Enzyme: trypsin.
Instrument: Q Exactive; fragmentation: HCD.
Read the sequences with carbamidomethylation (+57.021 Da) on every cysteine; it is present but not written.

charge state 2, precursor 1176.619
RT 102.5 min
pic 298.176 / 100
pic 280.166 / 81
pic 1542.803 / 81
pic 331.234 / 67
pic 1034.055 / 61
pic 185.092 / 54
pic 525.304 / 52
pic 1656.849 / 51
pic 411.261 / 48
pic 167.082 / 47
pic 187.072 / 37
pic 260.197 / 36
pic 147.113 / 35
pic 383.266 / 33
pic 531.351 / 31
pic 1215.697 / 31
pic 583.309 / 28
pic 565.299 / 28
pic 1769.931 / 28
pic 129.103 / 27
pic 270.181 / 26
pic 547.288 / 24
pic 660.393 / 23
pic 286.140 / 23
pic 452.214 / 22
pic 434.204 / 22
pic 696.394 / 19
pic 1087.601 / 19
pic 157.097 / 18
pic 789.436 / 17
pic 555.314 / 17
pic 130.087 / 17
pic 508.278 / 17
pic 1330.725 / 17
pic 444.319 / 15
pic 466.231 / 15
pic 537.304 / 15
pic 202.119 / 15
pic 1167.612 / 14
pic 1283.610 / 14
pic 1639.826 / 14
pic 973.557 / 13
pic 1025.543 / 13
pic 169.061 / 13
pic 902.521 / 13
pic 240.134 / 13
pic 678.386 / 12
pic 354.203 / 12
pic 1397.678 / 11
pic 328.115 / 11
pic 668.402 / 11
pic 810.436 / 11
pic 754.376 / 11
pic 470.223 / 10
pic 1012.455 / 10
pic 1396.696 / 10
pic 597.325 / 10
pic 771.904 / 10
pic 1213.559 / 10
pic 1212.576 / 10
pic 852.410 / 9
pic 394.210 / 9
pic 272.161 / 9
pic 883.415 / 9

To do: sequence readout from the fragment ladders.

The neutral mass is 2351.223 Da for the 2+ precursor at m/z 1176.619.

For the y series, read from the C-terminus and start from water plus a proton (19.018):
y1 147.113: +128.095 = K
y2 260.197: +113.084 = L/I
y3 331.234: +71.037 = A
y4 444.319: +113.085 = L/I
y5 531.351: +87.032 = S
y6 660.393: +129.042 = E
y7 789.436: +129.043 = E
y8 902.521: +113.085 = L/I
y9 973.557: +71.036 = A
y10 1087.601: +114.044 = N
y11 1215.697: +128.096 = K
y12 1330.725: +115.028 = D
y14 1542.803: +212.078 = perhaps D + P (order unknown)
y15 1656.849: +114.046 = N
y16 1769.931: +113.082 = L/I
The gap from the last y ion to the whole peptide (MH+) is 582.30, which corresponds to a gap of unknown composition

b ladder from the N-terminus, baseline proton = 1.007:
b(n) 187.072: +186.065 = perhaps W, or A + D, or E + G (order unknown)
b(n) 286.140: +99.068 = V
b(n) 470.223: +184.083 = perhaps P + S (order unknown)
b(n) 583.309: +113.086 = L/I
b(n) 696.394: +113.085 = L/I
b(n) 810.436: +114.042 = N

The steps fix [186.065]V[184.083]LLN[212.078]DKNALEESLALK, where a mass stands for residues that they leave open. Any L could be I.

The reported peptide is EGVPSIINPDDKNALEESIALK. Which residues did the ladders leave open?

186.065 Da is EG, whose residues add up to 186.064.
184.083 Da is PS, whose residues add up to 184.085.
212.078 Da is PD, whose residues add up to 212.080.
Calculated mass 2351.222 Da; observed 2351.223 Da.

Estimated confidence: 99%
Fragment assignments: 129.103 = y1-H2O; 130.087 = y1-NH3; 147.113 = y1; 157.097 = int. GV; 167.082 = int. PS-H2O; 169.061 = b2-H2O; 185.092 = int. PS; 187.072 = b2; 260.197 = y2; 272.161 = int. SIA; 280.166 = int. PSI-H2O; 286.140 = b3; 298.176 = int. PSI; 328.115 = int. PDD; 331.234 = y3; 411.261 = int. PSII; 444.319 = y4; 452.214 = b5-H2O; 470.223 = b5; 525.304 = int. PSIIN; 531.351 = y5; 555.314 = a6; 565.299 = b6-H2O; 583.309 = b6; 660.393 = y6; 668.402 = a7; 678.386 = b7-H2O; 696.394 = b7; 771.904 = y14^2; 789.436 = y7; 810.436 = b8; 902.521 = y8; 973.557 = y9; 1025.543 = y19-NH3^2; 1034.055 = y19^2; 1087.601 = y10; 1167.612 = p-H2O^2; 1215.697 = y11; 1330.725 = y12; 1542.803 = y14; 1639.826 = y15-NH3; 1656.849 = y15; 1769.931 = y16